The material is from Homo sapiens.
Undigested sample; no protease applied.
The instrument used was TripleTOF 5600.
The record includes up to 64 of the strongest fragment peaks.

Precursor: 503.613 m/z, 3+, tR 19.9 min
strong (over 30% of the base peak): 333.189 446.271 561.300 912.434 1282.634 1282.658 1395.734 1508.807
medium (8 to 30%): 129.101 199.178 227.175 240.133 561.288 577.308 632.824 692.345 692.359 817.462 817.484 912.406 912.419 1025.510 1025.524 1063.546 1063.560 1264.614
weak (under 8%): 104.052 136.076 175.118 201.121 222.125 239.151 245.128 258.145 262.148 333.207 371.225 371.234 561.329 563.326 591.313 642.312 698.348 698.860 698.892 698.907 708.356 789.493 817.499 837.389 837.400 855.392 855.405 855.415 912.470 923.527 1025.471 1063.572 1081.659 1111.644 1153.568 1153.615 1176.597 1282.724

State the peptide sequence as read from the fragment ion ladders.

The precursor ion at m/z 503.613 carries charge 3+, so its neutral mass is 1507.817 Da.

The y ions, taken from the C-terminus, build up from water plus a proton (19.018):
y1 175.118: +156.100 = R
y2 262.148: +87.030 = S
y3 333.189: +71.041 = A
y4 446.271: +113.082 = L/I
y5 561.300: +115.029 = D
y6 692.345: +131.045 = M
y7 855.405: +163.060 = Y
y8 912.419: +57.014 = G
y9 1025.510: +113.091 = L/I
y10 1153.615: +128.105 = K
y11 1282.658: +129.043 = E
y12 1395.734: +113.076 = L/I
Gap between the last y ion and the whole peptide (MH+): 113.09 = L/I

Start at 1.007 (a proton) and follow the b series from the N-terminus:
b2 227.175: +226.168 = a gap consistent with L/I + L/I
b(n) 817.484: +590.309 = a gap (residues unknown)
b(n) 1063.546: +246.062 = tentatively D + M, order unknown

LLEKLGYMDLASR is the matched peptide, and its calculated mass is 1507.807 Da. These steps cannot tell L from I.

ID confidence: confident
Fragment assignments: {"y_1": 175.118, "y_2": 262.148, "y_3": 333.189, "y_4": 446.271, "y_5": 561.300, "y_6": 692.345, "y_7": 855.405, "y_8": 912.419, "y_9": 1025.510, "y_10": 1153.615, "y_10^2": 577.308, "y_11": 1282.658, "y_12": 1395.734, "b_2": 227.175, "b_7": 817.484, "b_9": 1063.546, "y_2-NH3": 245.128, "y_7-H2O": 837.389, "y_11-H2O": 1264.614, "y_11-H2O^2": 632.824, "a_2": 199.178, "a_7": 789.493, "parent": 1508.807, "EK-H2O internal": 240.133, "EK internal": 258.145, "LEK internal": 371.225, "immonium M": 104.052, "immonium Y": 136.076}